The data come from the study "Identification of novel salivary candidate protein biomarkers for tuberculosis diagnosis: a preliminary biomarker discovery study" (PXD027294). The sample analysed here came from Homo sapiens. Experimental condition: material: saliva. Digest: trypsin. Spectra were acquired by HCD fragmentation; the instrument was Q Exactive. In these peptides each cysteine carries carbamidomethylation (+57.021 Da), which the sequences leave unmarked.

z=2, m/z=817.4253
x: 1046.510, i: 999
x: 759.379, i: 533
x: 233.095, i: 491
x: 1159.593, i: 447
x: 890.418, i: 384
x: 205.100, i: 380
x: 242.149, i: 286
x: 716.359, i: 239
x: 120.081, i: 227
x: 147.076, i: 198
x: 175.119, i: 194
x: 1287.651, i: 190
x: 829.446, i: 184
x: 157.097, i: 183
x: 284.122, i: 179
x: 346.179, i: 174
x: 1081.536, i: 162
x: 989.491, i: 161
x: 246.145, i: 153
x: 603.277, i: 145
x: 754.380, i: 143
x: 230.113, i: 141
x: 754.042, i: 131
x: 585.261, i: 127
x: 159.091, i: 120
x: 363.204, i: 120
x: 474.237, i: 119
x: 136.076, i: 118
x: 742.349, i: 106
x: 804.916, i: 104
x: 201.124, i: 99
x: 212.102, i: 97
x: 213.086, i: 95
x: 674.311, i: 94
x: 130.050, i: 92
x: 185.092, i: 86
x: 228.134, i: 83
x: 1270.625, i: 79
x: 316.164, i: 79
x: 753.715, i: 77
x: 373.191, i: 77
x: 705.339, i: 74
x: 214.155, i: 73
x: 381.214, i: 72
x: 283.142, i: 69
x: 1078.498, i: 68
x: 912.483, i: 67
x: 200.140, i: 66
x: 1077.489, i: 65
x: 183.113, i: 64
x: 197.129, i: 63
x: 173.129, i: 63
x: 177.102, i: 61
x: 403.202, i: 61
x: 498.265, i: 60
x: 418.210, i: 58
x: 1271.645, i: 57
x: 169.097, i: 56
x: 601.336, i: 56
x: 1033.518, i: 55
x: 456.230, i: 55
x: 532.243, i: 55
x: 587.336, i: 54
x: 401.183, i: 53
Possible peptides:
1. DPAFTALLTTQTQVQ 99%
PTMs: none
Formula: C72H116N18O25
Precursor error: +0.1 ppm
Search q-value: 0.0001
Protein: Cysteine-rich secretory protein 3 (CRISP3, P54108)
Residues: 25-39
Organism: Homo sapiens
Precursor neutral mass: 1632.836 Da
Termini: one end was not made by the enzyme
Interpreted peaks: y1+ (147.08), y2+ (246.15), b2+ (213.09), b3+ (284.12), b5+ (532.24), b6+ (603.28), b7+ (716.36), b8+ (829.45), b11+ (1159.59), y1-NH3+ (130.05), y2-H2O+ (228.13), b6-H2O+ (585.26), b9-H2O+ (912.48), a2+ (185.09), int. PAF (316.16), int. PAFTAL (601.34), immonium F (120.08)
Looks chimeric with: TMLQIGVMPMLNER/2 at m/z 816.92, with y1+ (175.12), b2+ (233.10), b3+ (346.18), b4+ (474.24), y6+ (759.38), y7+ (890.42), y8+ (989.49), y9+ (1046.51), y11+ (1287.65)